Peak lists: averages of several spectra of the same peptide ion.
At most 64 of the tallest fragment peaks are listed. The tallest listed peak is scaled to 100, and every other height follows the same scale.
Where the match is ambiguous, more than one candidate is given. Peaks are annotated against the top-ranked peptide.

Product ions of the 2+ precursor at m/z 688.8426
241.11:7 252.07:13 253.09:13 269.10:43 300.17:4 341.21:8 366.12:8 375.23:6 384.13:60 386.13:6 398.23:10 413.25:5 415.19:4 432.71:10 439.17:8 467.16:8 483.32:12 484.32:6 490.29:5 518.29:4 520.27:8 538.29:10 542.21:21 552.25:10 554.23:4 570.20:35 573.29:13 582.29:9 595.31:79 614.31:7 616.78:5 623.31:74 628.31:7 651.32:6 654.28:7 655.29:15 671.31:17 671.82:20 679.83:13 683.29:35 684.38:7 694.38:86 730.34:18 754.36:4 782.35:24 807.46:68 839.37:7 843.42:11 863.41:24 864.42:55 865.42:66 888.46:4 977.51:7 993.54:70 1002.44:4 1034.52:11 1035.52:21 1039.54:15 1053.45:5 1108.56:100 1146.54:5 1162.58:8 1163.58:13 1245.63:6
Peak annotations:
375.23 y3 +LSR
538.29 y4 +Y
595.31 y5 +G
694.38 y6 +V
807.46 y7 +L
993.54 y8 +W
1108.56 y9 +D
1245.63 y10 +H
623.31 y10 2+
269.10 b2 +MH
384.13 b3 +D
570.20 b4 +W
683.29 b5 +L
782.35 b6 +V
839.37 b7 +G
1002.44 b8 +Y
520.27 y4-H2O
614.31 y10-H2O 2+
366.12 b3-H2O
241.11 a2
542.21 a4
655.29 a5
754.36 a6
679.83 precursor-H2O 2+
253.09 int HD
300.17 int WL
415.19 int DWL
439.17 int HDW
552.25 int HDWL
Matches: {"MHDWLVGYLSR": "99%"}
PTMs: none
Elemental formula: C63H93N17O16S
Monoisotopic mass: 1375.6707 Da
Intensity explained: 65%
Order not fixed by the main ion series: L9-R11

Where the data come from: The sample is from Zea mays. For these spectra the fragmentation method was CID.